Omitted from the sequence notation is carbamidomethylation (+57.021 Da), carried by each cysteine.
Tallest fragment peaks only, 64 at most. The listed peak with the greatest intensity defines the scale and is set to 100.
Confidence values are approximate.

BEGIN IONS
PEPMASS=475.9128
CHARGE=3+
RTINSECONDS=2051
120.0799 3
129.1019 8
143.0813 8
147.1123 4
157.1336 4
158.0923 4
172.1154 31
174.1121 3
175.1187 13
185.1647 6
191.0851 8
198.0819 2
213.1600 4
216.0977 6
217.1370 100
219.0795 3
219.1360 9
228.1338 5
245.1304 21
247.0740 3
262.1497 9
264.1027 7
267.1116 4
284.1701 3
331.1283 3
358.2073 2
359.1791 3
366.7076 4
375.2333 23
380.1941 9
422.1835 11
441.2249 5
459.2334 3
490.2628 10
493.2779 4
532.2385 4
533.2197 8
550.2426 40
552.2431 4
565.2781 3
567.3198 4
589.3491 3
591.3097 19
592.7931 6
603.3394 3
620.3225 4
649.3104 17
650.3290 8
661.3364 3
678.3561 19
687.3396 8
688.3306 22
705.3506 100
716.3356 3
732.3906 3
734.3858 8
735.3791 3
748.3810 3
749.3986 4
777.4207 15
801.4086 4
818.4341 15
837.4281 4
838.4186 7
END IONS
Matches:
1. IEHLGQVVQCSR (confidence 99%)
Modifications: only the fixed ones
Chemical formula: C59H100N20O19S
Error: -2.0 ppm
Explained intensity: 24%
Bonds covered: 8 of 11
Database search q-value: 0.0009
Taxon: Homo sapiens
Precursor neutral mass: 1424.717 Da
Specificity: one end was not made by the enzyme
Order taken from the database: I1-H3, G5-Q6
Fragment ions: 158.0923 y(1)-NH3 | 175.1187 y(1) | 262.1497 y(2) | 267.1116 y(4)-NH3++ | 380.1941 b(3) | 422.1835 y(3) | 493.2779 b(4) | 532.2385 y(4)-H2O | 533.2197 y(4)-NH3 | 550.2426 y(4) | 649.3104 y(5) | 661.3364 b(6)-NH3 | 678.3561 b(6) | 748.3810 y(6) | 777.4207 b(7)

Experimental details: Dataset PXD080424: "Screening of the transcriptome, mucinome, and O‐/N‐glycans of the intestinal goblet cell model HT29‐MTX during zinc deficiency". The specimen is from Homo sapiens. For digestion, trypsin was used. The peptide ions were fragmented by HCD; the mass spectrometer was Orbitrap Eclipse.